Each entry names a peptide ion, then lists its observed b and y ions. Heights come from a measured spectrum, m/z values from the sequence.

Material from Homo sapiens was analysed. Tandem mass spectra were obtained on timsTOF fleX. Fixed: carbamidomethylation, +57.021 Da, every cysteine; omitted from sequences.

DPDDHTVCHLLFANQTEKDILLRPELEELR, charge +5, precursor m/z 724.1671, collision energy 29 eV
417.246/40 (y3)
539.206/31 (b9++)
595.748/82 (b10++)
652.290/36 (b11++)
690.914/18 (y11++)
725.825/100 (b12++)
748.428/40 (y12++)
761.343/46 (b13++)
780.316/54 (b7)
812.475/44 (y13++)
876.996/73 (y14++)
927.520/42 (y15++)
940.346/7 (b8)
1077.405/30 (b9)

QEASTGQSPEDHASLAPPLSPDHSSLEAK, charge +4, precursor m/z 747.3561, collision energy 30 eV
218.150/28 (y2)
258.108/36 (b2)
329.146/43 (b3)
347.193/19 (y3)
416.178/64 (b4)
443.717/42 (y8++)
492.243/50 (y9++)
517.225/35 (b5)
535.759/43 (y10++)
634.263/30 (b12++)
634.341/27 (y6)
640.828/67 (y12++)
669.781/30 (b13++)
689.354/100 (y13++)
713.297/39 (b14++)
724.873/41 (y14++)
769.840/31 (b15++)
771.400/29 (y7)
781.415/41 (y15++)
789.337/43 (b8)
805.358/19 (b16++)
824.931/54 (y16++)
853.884/10 (b17++)
860.449/33 (y17++)
886.427/20 (y8)
983.479/10 (y9)
1070.511/50 (y10)
1099.540/26 (y21++)
1183.595/16 (y11)
1207.085/29 (y23++)
1280.648/19 (y12)
1377.701/15 (y13)

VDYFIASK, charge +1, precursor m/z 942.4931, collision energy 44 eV
305.182/100 (y3)
378.166/98 (b3)
525.234/75 (b4)
565.334/56 (y5)
638.318/90 (b5)
709.356/75 (b6)
728.398/45 (y6)
796.388/63 (b7)
843.425/25 (y7)

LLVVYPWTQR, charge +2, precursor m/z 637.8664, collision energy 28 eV
227.175/52 (b2)
303.178/44 (y2)
326.244/81 (b3)
425.312/46 (b4)
588.376/52 (b5)
590.305/45 (y4)
687.357/100 (y5)
850.421/26 (y6)
871.508/29 (b7)
949.489/51 (y7)
1048.557/44 (y8)
1100.614/6 (b9)
1161.641/30 (y9)

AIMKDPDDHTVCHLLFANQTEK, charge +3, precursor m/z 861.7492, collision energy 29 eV
444.264/50 (b4)
559.291/63 (b5)
619.305/37 (y5)
690.342/55 (y6)
692.305/87 (b12++)
760.835/92 (b13++)
817.377/64 (b14++)
837.410/28 (y7)
886.398/55 (b8)
906.939/49 (y15++)
947.453/46 (b16++)
950.494/9 (y8)
1012.978/84 (y17++)
1070.492/43 (y18++)
1134.539/70 (y19++)
1200.060/100 (y20++)
1200.637/38 (y10)
1219.067/44 (b21++)

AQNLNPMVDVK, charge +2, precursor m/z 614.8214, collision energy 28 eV
246.181/30 (y2)
314.146/24 (b3)
361.208/29 (y3)
427.230/22 (b4)
460.277/24 (y4)
541.273/24 (b5)
591.317/16 (y5)
638.326/16 (b6)
688.370/100 (y6)
802.413/52 (y7)
868.435/14 (b8)
915.497/29 (y8)
983.461/7 (b9)
1029.540/38 (y9)
1082.530/9 (b10)
1157.598/13 (y10)

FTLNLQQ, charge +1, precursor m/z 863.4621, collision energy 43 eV
275.135/40 (y2)
362.207/29 (b3)
388.219/40 (y3)
476.250/100 (b4)
502.262/68 (y4)
589.334/83 (b5)
615.346/27 (y5)
716.394/20 (y6)
717.393/96 (b6)

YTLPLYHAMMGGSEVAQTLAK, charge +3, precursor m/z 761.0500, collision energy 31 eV
265.118/30 (b2)
365.727/59 (y7++)
378.202/28 (b3)
432.282/73 (y4)
473.764/79 (y9++)
545.773/54 (b9++)
560.340/63 (y5)
596.306/41 (y12++)
611.293/49 (b10++)
631.377/38 (y6)
639.804/68 (b11++)
661.826/53 (y13++)
668.315/49 (b12++)
697.344/61 (y14++)
711.831/57 (b13++)
730.446/46 (y7)
825.886/100 (b15++)
859.488/29 (y8)
925.434/31 (b17++)
946.520/58 (y9)
952.474/85 (y18++)
959.499/40 (b8)
1003.542/60 (y10)
1009.016/66 (y19++)
1059.540/23 (y20++)
1060.563/7 (y11)
1068.019/87 (b20++)
1090.539/38 (b9)
1191.604/34 (y12)
1278.601/33 (b11)
1322.644/18 (y13)
1551.697/7 (b14)